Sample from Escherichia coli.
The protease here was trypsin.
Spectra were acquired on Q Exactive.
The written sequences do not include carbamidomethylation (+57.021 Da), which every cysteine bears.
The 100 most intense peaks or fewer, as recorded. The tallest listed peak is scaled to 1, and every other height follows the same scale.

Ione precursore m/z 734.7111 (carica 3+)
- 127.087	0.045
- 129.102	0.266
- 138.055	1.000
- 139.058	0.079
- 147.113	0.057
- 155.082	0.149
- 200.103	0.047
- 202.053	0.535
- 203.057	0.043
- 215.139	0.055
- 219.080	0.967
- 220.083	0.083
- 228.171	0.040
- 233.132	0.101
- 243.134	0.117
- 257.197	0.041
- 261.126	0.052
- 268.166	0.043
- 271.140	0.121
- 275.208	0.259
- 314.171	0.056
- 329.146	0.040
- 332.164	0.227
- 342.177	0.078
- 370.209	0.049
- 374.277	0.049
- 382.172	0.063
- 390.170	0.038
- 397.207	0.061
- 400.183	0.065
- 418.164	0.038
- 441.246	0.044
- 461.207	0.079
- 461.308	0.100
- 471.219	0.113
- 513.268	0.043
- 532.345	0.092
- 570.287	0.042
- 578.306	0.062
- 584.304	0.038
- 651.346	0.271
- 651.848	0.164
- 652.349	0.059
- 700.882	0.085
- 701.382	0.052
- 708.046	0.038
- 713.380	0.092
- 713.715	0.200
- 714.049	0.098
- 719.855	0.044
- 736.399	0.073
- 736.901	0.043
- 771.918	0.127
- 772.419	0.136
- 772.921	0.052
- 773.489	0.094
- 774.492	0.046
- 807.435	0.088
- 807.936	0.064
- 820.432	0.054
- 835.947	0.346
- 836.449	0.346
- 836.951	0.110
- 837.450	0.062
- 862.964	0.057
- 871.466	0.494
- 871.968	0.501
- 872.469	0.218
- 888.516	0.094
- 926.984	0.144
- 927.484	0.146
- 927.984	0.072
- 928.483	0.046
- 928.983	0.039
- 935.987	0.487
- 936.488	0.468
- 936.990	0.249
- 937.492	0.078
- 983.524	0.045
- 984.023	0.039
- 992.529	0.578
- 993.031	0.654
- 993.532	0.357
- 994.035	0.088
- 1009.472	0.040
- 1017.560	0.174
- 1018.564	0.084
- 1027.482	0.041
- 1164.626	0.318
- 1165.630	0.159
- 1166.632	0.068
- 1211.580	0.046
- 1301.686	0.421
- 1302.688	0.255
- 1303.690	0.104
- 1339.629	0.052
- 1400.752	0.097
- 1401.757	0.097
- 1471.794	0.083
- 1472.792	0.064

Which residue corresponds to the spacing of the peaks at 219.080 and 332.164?
Spacing 113.084 -> leucine or isoleucine (L/I), residue mass 113.084.

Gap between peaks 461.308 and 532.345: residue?
The spacing of 71.037 matches alanine (A), whose residue mass is 71.037.

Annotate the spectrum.
mz,ion
147.113,y1
275.208,y2
374.277,y3
461.308,y4
532.345,y5
773.489,y7
888.516,y8
1017.560,y9
1164.626,y10
1301.686,y11
651.346,y11²⁺
1400.752,y12
700.882,y12²⁺
1471.794,y13
736.399,y13²⁺
771.918,y14²⁺
807.435,y15²⁺
835.947,y16²⁺
871.466,y17²⁺
935.987,y18²⁺
992.529,y19²⁺
219.080,b2
332.164,b3
461.207,b4
129.102,y1-H2O
257.197,y2-H2O
926.984,y18-H2O²⁺
983.524,y19-H2O²⁺
155.082,b2-CH4SO
268.166,b3-CH4SO
397.207,b4-CH4SO
837.450,b10-CH4SO
713.380,parent-CH4SO³⁺
200.103,internal-AGA
215.139,internal-IE-CO
228.171,internal-VK
233.132,internal-M[Oxidation]I-CO
243.134,internal-IE
261.126,internal-M[Oxidation]I
271.140,internal-AGAA
314.171,internal-IEA
329.146,internal-EAGA
390.170,internal-M[Oxidation]IE
220.083,b2 13C
651.848,y11²⁺ 13C
652.349,y11²⁺ 13C2
701.382,y12²⁺ 13C
713.715,parent-CH4SO³⁺ 13C
714.049,parent-CH4SO³⁺ 13C2
736.901,y13²⁺ 13C
772.419,y14²⁺ 13C
772.921,y14²⁺ 13C2
774.492,y7 13C
807.936,y15²⁺ 13C
836.449,y16²⁺ 13C
836.951,y16²⁺ 13C2
871.968,y17²⁺ 13C
872.469,y17²⁺ 13C2
927.484,y18-H2O²⁺ 13C
927.984,y18-H2O²⁺ 13C2
928.483,y18-H2O²⁺ 13C3
936.488,y18²⁺ 13C
936.990,y18²⁺ 13C2
937.492,y18²⁺ 13C3
984.023,y19-H2O²⁺ 13C
993.031,y19²⁺ 13C
993.532,y19²⁺ 13C2
994.035,y19²⁺ 13C3
1018.564,y9 13C
1165.630,y10 13C
1166.632,y10 13C2
1302.688,y11 13C
1303.690,y11 13C2
1401.757,y12 13C
1472.792,y13 13C

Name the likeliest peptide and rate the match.
AM[Oxidation]IEAGAAAVHFEDQLASVKK - firm